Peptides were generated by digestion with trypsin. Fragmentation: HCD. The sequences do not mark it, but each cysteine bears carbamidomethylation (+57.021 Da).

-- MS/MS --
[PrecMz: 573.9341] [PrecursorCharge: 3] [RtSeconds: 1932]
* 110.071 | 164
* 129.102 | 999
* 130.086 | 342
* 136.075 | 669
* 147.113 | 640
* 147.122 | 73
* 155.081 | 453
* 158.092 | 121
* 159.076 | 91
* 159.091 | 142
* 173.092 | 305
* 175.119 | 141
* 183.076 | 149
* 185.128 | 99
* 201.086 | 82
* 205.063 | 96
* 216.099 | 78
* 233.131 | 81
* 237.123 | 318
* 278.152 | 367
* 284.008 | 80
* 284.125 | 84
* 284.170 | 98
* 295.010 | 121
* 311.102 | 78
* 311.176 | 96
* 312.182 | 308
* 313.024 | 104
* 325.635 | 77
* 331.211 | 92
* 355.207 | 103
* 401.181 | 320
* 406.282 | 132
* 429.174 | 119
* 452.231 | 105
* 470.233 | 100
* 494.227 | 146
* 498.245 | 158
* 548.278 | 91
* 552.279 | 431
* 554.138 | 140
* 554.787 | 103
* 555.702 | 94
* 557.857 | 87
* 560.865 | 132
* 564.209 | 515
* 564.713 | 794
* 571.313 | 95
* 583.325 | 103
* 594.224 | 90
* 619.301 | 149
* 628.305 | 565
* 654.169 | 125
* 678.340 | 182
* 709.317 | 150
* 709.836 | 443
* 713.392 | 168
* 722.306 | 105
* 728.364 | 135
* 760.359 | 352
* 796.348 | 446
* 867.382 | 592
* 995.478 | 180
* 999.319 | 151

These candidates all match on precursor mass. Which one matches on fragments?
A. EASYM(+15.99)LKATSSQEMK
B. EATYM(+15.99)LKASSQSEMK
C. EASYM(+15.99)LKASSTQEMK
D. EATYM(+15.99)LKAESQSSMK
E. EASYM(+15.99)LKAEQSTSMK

B

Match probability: 99%
Ions assigned:
- y1, 147.113
- y2, 278.152
- y4, 494.227
- y6, 709.317
- y7, 796.348
- y8, 867.382
- y9, 995.478
- y9++, 498.245
- y10++, 554.787
- y11++, 628.305
- y12++, 709.836
- y13++, 760.359
- b2, 201.086
- y1-H2O, 129.102
- y1-NH3, 130.086
- y11-H2O++, 619.301
- y13-CH4SO++, 728.364
- b2-H2O, 183.076
- b3-H2O, 284.125
- b5-H2O, 594.224
- a2, 173.092
- int AS, 159.076
- int SQ, 216.099
- imm Y, 136.075